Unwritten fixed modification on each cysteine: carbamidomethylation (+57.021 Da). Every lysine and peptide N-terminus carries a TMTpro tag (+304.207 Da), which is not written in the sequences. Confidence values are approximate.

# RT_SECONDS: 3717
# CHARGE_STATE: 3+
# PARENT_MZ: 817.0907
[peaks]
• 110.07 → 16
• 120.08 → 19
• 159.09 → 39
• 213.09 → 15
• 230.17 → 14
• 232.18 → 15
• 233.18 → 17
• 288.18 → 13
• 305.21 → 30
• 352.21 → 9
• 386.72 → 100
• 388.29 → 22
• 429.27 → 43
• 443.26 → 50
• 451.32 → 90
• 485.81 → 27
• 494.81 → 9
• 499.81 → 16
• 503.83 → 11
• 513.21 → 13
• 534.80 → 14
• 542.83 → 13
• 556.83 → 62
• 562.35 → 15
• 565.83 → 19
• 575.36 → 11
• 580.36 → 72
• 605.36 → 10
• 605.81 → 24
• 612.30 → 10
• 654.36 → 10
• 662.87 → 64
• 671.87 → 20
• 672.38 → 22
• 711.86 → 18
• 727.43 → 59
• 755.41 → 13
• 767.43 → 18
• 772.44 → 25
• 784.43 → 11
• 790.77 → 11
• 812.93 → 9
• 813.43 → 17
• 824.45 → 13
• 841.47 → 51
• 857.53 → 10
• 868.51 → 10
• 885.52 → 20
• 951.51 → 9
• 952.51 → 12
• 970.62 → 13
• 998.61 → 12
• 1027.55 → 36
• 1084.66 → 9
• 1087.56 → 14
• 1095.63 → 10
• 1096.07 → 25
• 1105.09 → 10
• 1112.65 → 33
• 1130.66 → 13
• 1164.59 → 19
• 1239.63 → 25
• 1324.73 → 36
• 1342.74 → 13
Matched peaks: 451.32 y(1) | 580.36 y(2) | 727.43 y(3) | 841.47 y(4) | 1027.55 y(5) | 1239.63 y(7) | 575.36 b(2) | 288.18 b(2)++ | 352.21 b(3)++ | 605.81 b(7)++ | 711.86 b(9)++ | 562.35 y(2)-H2O | 824.45 y(4)-NH3 | 772.44 b(4)-H3PO4 | 386.72 b(4)-H3PO4++ | 885.52 b(5)-H3PO4 | 443.26 b(5)-H3PO4++ | 998.61 b(6)-H3PO4 | 499.81 b(6)-H3PO4++ | 1112.65 b(7)-H3PO4 | 556.83 b(7)-H3PO4++ | 605.36 b(8)-H3PO4++ | 1324.73 b(9)-H3PO4 | 662.87 b(9)-H3PO4++ | 812.93 b(11)-H3PO4++ | 784.43 precursor-H3PO4+++ | 213.09 int PD | 513.21 int NPDW | 120.08 imm(F) | 159.09 imm(W) | 305.21 tag ion | 813.43 b(11)-H3PO4++ iso1
Interpretation: NRQS(ph)IINPDWNFEK - 0.99
PTMs: phosphorylation on S4
Monoisotopic mass: 2448.2448 Da
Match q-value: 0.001
Protein: Vesicle-fusing ATPase (NSF, P46459)
Position in protein: 204-217
Neutral mass: 2448.250 Da
Cleavage: one end was not made by the enzyme
Order not shown by the fragments: N1-R2, S4-N7, P8-D9

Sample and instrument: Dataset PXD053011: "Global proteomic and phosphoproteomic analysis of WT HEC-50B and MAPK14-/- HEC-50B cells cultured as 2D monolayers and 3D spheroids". The sample originates from Homo sapiens. Experimental condition: strain: HEC-50B; material: cells; time: 12 days culture; extract: phosphopeptides (Fe-NTA enrichment); mixed conditions: wild type and MAPK14 knockout, 2D monolayer and 3D spheroid; fraction: 2. Digestion was done with trypsin. Recorded with HCD fragmentation (instrument: Orbitrap Exploris 480).